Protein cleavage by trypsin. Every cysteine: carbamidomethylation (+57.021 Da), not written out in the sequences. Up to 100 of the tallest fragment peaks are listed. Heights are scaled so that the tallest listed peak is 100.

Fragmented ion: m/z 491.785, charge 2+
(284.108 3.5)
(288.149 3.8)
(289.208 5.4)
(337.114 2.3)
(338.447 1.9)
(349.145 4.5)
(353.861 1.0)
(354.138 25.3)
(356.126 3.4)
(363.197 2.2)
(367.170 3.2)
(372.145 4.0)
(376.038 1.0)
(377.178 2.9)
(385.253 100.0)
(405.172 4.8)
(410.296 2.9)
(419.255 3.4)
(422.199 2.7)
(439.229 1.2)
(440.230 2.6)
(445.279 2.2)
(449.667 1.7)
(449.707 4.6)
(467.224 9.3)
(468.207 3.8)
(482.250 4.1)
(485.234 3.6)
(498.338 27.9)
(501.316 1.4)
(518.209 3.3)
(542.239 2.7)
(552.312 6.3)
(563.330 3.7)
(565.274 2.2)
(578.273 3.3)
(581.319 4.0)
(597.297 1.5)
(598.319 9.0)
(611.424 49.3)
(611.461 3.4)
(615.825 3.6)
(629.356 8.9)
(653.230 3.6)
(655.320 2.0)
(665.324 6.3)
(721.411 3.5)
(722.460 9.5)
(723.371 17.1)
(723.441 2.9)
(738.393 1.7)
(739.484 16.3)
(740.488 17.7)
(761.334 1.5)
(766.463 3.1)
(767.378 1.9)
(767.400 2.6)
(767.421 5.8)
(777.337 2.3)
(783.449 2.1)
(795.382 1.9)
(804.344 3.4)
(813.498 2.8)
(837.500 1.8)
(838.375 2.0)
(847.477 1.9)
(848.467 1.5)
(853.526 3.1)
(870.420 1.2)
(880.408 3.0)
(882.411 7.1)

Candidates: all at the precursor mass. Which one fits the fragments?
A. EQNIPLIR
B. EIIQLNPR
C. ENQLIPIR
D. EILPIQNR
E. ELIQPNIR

Answer: C
b and y ions with a match: 5 for A, 1 for B, 8 for C, 1 for D and 2 for E.

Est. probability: 0.99
Peak annotations: 354.138 -> b3-H2O | 372.145 -> b3 | 385.253 -> y3 | 467.224 -> b4-H2O | 468.207 -> b4-NH3 | 485.234 -> b4 | 498.338 -> y4 | 598.319 -> b5 | 611.424 -> y5 | 722.460 -> y6-NH3 | 739.484 -> y6 | 853.526 -> y7